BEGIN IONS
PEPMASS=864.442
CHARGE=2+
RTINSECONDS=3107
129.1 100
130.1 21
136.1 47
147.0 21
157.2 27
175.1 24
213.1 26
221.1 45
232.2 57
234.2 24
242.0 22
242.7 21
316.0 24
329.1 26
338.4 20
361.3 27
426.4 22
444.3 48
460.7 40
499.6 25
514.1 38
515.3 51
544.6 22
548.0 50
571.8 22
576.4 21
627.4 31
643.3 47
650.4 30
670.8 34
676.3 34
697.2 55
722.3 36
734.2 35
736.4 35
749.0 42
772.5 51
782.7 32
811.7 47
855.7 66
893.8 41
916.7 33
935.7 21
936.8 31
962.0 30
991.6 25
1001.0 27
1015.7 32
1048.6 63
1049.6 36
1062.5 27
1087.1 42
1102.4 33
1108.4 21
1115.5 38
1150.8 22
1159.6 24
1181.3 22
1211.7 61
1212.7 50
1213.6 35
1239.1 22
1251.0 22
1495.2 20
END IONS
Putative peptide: ALGFKYEIYQAPDGR [99%]
Elemental formula: C80H118N20O23
Calculated monoisotopic mass: 1726.8679 Da
Intensity explained: 32%
Cleavages seen: 8 of 14
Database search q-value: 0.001
From protein: Glutamate receptor ionotropic, delta-1 (Grid1, Q61627)
Observed mass: 1726.869 Da
Residues whose order the peaks leave open: A1-L2, G3-K5, E7-Y9, P12-D13
Peak assignments:
855.7,parent-H2O++
1048.6,y9+
1211.7,y10+
232.2,y2+
515.3,y5+
772.5,y13++
1212.7,y10+ isotope
444.3,y4+
643.3,y6+
136.1,Y immonium
749.0,b13++
1049.6,y9+ isotope
361.3,a4+
157.2,a2+ or y1-H2O+
329.1,y3-H2O+
175.1,y1+

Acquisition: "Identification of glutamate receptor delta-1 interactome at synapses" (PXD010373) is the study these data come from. The sample derives from Mus musculus. The sample: strain: Swiss; material: brain synaptic membrane fraction; time: postnatal day 15; extract: immunoprecipitation, on-bead tryptic digest. Enzyme: trypsin. Instrument: Orbitrap Fusion Lumos (fragmentation by HCD). Fragments were measured at unit resolution, so match them within 0.5 m/z.